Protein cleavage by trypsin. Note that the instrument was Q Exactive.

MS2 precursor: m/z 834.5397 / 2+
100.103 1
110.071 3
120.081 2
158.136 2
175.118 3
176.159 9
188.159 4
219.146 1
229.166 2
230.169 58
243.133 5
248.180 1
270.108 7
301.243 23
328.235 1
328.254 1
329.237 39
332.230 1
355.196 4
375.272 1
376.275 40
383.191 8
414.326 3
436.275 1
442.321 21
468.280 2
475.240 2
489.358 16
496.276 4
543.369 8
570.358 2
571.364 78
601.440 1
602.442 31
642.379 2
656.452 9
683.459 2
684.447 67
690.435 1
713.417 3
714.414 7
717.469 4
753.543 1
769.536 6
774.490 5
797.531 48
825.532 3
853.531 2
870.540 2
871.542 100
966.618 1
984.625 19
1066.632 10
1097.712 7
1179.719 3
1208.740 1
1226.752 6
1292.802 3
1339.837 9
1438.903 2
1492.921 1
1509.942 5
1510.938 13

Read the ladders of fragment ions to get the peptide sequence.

The precursor m/z of 834.5397 at charge 2+ translates to a neutral mass of 1667.065 Da.

The y ions, taken from the C-terminus, build up from water plus a proton (19.018):
y1 376.275: +357.257 = K(+229.16)
y2 489.358: +113.083 = L/I
y3 602.442: +113.084 = L/I
y4 717.469: +115.027 = D
y5 774.490: +57.021 = G
y6 871.542: +97.052 = P
y7 984.625: +113.083 = L/I
y8 1097.712: +113.087 = L/I
y9 1226.752: +129.040 = E
y10 1339.837: +113.085 = L/I
Final y -> MH+: 328.24 = V with the terminal +229.16

Reading the b ions from the N-terminus, with a proton (1.007) as the start:
b1 329.237: +328.230 = V with the terminal +229.16
b2 442.321: +113.084 = L/I
b3 571.364: +129.043 = E
b4 684.447: +113.083 = L/I
b5 797.531: +113.084 = L/I
b? 1066.632: +269.101 = an unassigned stretch
b? 1179.719: +113.087 = L/I
b? 1292.802: +113.083 = L/I
Remainder from the last b ion to MH+ minus water: 357.26 = K(+229.16)

It matches [+229.1629]-VLEIIPGDIIK[+229.1629], which is 1667.064 Da by calculation. Note that the steps do not separate L from I.

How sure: 99%
Peak assignments:
  376.275 y1 +K[+229.1629]
  489.358 y2 +I
  602.442 y3 +I
  717.469 y4 +D
  774.490 y5 +G
  871.542 y6 +P
  436.275 y6 2+
  984.625 y7 +I
  1097.712 y8 +I
  1226.752 y9 +E
  1339.837 y10 +L
  329.237 b1 +[+229.1629]-V
  442.321 b2 +L
  571.364 b3 +E
  684.447 b4 +I
  797.531 b5 +I
  1066.632 b8 +PGD
  1179.719 b9 +I
  1292.802 b10 +I
  853.531 y6-H2O
  966.618 y7-H2O
  1208.740 y9-H2O
  301.243 a1
  414.326 a2
  543.369 a3
  656.452 a4
  769.536 a5
  825.532 precursor-H2O 2+
  243.133 LE internal
  270.108 PGD internal
  383.191 IPGD internal
  496.276 PGDII internal
  230.169 intact tag